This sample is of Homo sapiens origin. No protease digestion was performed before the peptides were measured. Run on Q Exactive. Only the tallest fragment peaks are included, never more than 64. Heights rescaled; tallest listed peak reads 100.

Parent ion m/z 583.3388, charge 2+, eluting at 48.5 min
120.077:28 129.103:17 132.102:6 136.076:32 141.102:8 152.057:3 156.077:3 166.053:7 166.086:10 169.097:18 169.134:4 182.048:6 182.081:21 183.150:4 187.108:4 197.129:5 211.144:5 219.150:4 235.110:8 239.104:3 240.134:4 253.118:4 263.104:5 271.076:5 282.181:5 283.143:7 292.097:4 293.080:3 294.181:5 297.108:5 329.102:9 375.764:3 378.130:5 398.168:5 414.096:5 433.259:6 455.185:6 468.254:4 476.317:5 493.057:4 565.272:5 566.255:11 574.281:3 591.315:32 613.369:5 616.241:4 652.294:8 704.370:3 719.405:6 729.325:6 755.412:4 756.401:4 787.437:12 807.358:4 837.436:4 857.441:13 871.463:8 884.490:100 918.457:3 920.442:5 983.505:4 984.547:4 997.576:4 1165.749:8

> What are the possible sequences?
{"APLPPVPAEKF": "99%"}

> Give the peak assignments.
884.490	y8
591.315	y5
169.097	b2
787.437	y7
166.086	y1
141.102	a2
282.181	b3
294.181	y2
997.576	y9